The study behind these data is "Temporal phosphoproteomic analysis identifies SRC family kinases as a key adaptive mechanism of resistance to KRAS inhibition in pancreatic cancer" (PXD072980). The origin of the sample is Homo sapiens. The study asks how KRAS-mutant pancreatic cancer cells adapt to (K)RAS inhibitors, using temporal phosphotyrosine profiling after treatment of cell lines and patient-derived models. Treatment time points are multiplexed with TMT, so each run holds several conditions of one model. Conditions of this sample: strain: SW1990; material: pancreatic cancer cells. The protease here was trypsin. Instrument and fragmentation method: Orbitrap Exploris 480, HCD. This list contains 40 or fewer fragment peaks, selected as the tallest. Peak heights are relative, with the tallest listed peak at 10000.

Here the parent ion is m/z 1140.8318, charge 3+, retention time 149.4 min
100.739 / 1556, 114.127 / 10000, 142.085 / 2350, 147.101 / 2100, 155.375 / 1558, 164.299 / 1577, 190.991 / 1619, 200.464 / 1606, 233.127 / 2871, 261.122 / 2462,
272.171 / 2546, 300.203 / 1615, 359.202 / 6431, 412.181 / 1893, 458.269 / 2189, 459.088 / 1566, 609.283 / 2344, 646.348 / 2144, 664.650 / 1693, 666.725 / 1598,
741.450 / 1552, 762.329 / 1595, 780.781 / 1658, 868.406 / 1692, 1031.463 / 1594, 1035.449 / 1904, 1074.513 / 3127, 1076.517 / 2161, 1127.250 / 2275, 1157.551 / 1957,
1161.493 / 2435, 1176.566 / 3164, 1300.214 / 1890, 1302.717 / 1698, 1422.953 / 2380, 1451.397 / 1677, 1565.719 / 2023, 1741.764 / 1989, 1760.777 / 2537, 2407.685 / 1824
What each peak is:
272.171 → y2
359.202 → y3
412.181 → int(PEGQ)
458.269 → y4
646.348 → y6
1074.513 → b6
1157.551 → b7-H2O
1161.493 → y11-H3PO4
Best hit: (+304.21)-GIQLY(+79.97)DTPYEPEGQSVDS(+79.97)DSESTVSPR (confidence 20%); else (+304.21)-GIQLY(+79.97)DT(+79.97)PYEPEGQSVDSDSESTVSPR (confidence 15%); else (+304.21)-GIQLY(+79.97)DTPYEPEGQSVDSDS(+79.97)ESTVSPR (confidence 10%); else (+304.21)-GIQLY(+79.97)DTPY(+79.97)EPEGQSVDSDSESTVSPR (confidence 5%)
Same sequence; the site is what is uncertain.
Measured neutral mass: 3419.474 Da